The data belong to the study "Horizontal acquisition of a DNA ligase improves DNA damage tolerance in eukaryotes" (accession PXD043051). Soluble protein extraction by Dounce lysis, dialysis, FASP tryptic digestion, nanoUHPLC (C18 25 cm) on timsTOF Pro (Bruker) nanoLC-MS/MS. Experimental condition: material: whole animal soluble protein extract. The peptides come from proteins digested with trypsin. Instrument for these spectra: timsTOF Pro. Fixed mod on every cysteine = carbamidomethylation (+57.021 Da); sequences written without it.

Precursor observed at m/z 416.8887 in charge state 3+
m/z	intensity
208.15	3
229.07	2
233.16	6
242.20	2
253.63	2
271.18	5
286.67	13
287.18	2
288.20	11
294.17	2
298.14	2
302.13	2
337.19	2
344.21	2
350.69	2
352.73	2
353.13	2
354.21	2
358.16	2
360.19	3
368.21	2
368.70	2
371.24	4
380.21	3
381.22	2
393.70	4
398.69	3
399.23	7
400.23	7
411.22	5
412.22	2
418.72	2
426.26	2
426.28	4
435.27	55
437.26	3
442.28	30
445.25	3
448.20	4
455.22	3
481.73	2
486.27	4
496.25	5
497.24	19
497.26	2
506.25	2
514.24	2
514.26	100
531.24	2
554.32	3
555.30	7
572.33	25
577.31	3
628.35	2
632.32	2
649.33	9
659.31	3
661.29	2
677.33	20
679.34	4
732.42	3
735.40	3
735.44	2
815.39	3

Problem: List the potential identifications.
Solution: RLEDYHFLR
Confidence: firm, 99%
Could also be: none found

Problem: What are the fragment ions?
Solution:
* 288.20 = y2
* 435.27 = y3
* 572.33 = y4
* 286.67 = y4²⁺
* 735.40 = y5
* 399.23 = b3
* 514.26 = b4
* 677.33 = b5
* 271.18 = y2-NH3
* 554.32 = y4-H2O
* 555.30 = y4-NH3
* 381.22 = b3-H2O
* 496.25 = b4-H2O
* 497.24 = b4-NH3
* 659.31 = b5-H2O
* 398.69 = b6-H2O²⁺
* 242.20 = a2
* 371.24 = a3
* 486.27 = a4
* 649.33 = a5
* 411.22 = precursor-NH3³⁺
* 358.16 = internal LED
* 448.20 = internal YHF

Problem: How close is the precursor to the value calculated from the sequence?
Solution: The m/z should be 416.8876 in theory, so the error is +2.5 ppm.

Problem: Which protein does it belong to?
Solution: Fibronectin type-III domain-containing protein (JYZ213_LOCUS11370, A0A814ALM0, Adineta steineri), residues 682 to 690; it is shared, with other genes numbering 6.

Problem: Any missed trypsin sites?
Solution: Count: 1. Location: after R1.